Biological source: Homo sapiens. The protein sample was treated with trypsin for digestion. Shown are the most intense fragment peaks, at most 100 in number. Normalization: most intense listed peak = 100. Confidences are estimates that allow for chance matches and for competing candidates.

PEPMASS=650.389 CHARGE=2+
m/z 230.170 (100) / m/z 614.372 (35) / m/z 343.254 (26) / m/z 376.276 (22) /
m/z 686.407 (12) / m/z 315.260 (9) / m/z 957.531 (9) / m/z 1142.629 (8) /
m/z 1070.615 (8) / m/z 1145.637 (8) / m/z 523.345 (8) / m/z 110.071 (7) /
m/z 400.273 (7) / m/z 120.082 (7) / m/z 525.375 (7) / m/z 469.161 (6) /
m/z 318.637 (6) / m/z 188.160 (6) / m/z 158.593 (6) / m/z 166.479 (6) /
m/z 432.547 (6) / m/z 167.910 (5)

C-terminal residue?
K = lysine.

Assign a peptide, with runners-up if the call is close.
[TMT6plex]-IGVDYFK[TMT6plex]
Confidence: 0.98

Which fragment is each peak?
376.276 (y1), 523.345 (y2), 686.407 (y3), 957.531 (y6), 343.254 (b1), 400.273 (b2), 614.372 (b4), 315.260 (a1), 120.082 (imm F), 230.170 (intact tag)

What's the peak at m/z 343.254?
The ion at m/z 343.254 is b1, corresponding to the first residue (I), charge 1+.

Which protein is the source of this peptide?
Tetratricopeptide repeat protein 14 (TTC14, Q96N46), residues 313 to 319.

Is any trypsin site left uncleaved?
The peptide contains none.